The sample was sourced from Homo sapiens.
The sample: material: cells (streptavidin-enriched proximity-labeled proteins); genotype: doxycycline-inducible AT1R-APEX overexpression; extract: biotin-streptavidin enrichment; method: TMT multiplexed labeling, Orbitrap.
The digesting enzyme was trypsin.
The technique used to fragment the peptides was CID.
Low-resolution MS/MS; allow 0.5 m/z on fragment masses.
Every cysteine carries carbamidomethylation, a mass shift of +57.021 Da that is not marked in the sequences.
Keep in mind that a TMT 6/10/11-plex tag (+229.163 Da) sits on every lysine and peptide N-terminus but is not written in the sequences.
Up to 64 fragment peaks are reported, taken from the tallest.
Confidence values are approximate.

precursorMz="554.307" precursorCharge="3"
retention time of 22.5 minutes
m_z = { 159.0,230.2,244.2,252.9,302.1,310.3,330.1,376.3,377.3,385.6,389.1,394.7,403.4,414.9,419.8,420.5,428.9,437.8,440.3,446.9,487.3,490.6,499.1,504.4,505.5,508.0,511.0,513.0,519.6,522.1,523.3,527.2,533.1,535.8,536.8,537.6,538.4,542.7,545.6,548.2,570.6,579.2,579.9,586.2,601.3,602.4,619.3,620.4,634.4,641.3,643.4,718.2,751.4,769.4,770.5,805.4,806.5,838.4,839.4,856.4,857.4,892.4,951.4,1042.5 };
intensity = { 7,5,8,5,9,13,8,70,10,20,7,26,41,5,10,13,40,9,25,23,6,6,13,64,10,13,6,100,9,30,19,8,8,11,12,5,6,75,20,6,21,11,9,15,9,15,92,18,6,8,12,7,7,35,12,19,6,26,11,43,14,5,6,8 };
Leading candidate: PISNQSWDQK
Est. probability: 99%
Molecular formula: C68[13C]8H119N17[15N]2O22 | Calculated mass: 1659.8986 Da | Bond coverage: 8 of 9 | Source protein: Serine/threonine-protein kinase N2 (PKN2, Q16513) | Location: 411-420 | Neutral mass: 1659.899 Da
Peak identities: 159.0 is imm(W), 310.3 is y3++, 376.3 is y1, 377.3 is y1 M+1, 385.6 is b5++, 403.4 is y4++, 419.8 is b6-H2O++, 428.9 is b6++, 437.8 is y5-H2O++, 440.3 is b2, 446.9 is y5++, 487.3 is y2-NH3, 504.4 is y2, 505.5 is y2 M+1, 511.0 is y6++, 513.0 is b7-H2O++, 522.1 is b7++, 527.2 is b3, 579.2 is b8++, 601.3 is y3-H2O, 602.4 is y8-H2O++ or y3-NH3, 619.3 is y3, 620.4 is y3 M+1, 634.4 is b9-H2O++, 641.3 is b4, 643.4 is b9++, 751.4 is b5-H2O, 769.4 is b5, 770.5 is b5 M+1, 805.4 is y4, 806.5 is y4 M+1, 838.4 is b6-H2O, 839.4 is b6-H2O M+1, 856.4 is b6, 857.4 is b6 M+1, 892.4 is y5, 1042.5 is b7